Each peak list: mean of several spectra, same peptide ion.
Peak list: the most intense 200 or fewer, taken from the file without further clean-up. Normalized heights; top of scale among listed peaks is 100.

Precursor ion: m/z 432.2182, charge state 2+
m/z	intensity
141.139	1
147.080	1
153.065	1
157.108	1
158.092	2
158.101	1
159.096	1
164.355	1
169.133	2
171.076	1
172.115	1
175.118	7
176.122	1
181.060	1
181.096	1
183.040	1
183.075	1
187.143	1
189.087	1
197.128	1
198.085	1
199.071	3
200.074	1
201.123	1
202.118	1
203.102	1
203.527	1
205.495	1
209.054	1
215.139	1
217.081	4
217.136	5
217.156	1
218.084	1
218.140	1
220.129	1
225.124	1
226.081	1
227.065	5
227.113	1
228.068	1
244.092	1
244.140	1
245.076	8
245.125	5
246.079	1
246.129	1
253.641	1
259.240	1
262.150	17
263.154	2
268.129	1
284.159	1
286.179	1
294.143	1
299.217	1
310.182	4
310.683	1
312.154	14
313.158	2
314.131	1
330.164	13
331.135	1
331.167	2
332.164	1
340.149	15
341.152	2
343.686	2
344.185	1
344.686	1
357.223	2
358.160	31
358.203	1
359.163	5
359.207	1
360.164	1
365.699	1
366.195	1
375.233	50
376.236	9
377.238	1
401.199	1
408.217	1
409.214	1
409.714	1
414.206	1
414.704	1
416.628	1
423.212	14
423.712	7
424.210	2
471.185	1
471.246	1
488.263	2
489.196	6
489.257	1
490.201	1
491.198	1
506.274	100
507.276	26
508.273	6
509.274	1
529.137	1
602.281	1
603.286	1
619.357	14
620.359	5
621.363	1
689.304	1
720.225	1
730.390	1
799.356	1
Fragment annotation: y1-H2O = 157.108, y1-NH3 = 158.092, y1-NH3 M+1 = 159.096, y1 = 175.118, y1 M+1 = 176.122, internal-TL-CO = 187.143, internal-TL-H2O = 197.128, internal-IS = 201.123, internal-TL = 215.139, a2 = 217.081, a2 M+1 = 218.084, b2-H2O = 227.065, b2-H2O M+1 = 228.068, y2-H2O = 244.140, b2 = 245.076, y2-NH3 = 245.125, b2 M+1 = 246.079, y2-NH3 M+1 = 246.129, y4(2+) = 253.641, y2 = 262.150, y2 M+1 = 263.154, y5(2+) = 310.182, y5(2+) M+1 = 310.683, a3 = 330.164, a3 M+1 = 331.167, internal-MIS = 332.164, b3-H2O = 340.149, b3-H2O M+1 = 341.152, y3-H2O = 357.223, b3 = 358.160, y3-NH3 = 358.203, b3 M+1 = 359.163, y3-NH3 M+1 = 359.207, b3 M+2 = 360.164, y3 = 375.233, y3 M+1 = 376.236, y3 M+2 = 377.238, p-H2O(2+) = 423.212, p-H2O(2+) M+1 = 423.712, p-H2O(2+) M+2 = 424.210, b4-H2O = 471.185, y4-H2O = 488.263, b4 = 489.196, y4-H2O M+1 = 489.257, b4 M+1 = 490.201, b4 M+2 = 491.198, y4 = 506.274, y4 M+1 = 507.276, y4 M+2 = 508.273, y4 M+3 = 509.274, b5 = 602.281, b5 M+1 = 603.286, y5 = 619.357, y5 M+1 = 620.359, y5 M+2 = 621.363
Proposed peptides: {"D(+27.99)TLMISR": 0.99}
Share of listed intensity explained: 90% | Cleavages seen: 5 of 6 | Residues the ladder does not order: D1-T2

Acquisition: Fragmentation was done with HCD.